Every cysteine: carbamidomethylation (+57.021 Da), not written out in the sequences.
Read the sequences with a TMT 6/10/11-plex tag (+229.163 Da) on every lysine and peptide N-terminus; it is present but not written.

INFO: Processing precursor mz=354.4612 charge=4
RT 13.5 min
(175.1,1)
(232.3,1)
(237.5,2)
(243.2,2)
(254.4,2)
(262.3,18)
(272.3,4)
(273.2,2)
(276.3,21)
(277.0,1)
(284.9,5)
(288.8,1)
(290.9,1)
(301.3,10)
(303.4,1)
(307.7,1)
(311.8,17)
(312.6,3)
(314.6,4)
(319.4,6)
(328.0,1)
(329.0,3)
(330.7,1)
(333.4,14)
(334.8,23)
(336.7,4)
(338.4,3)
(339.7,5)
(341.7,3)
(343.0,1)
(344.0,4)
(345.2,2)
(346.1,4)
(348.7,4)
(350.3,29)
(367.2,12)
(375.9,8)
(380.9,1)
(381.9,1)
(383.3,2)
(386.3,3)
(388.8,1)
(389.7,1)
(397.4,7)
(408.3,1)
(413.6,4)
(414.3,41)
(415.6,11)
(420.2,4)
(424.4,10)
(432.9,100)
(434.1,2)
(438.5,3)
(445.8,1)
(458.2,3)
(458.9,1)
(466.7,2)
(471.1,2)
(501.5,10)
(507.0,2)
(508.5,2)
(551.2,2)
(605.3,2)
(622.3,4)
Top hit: ALHNQPPRPR (almost certain, 99%)
Modifications: only the fixed ones
Backbone bonds with an ion: 6 of 9
From protein: Ubiquitin-like modifier-activating enzyme 1 (Uba1, Q02053)
Precursor neutral mass: 1413.816 Da
Residues whose order the peaks leave open: P6-R8, P9-R10
Identified fragments: 272.3 y2; 276.3 b3(2+); 301.3 b1; 311.8 y5(2+); 333.4 b4(2+); 334.8 y8(3+); 350.3 precursor-H2O(4+); 386.3 a2; 414.3 b2; 432.9 y7(2+); 501.5 y8(2+); 622.3 y5

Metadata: Sample: Mus musculus. Digested with trypsin. The method of fragmentation was CID. MS2 resolution: low (0.5 m/z tolerance).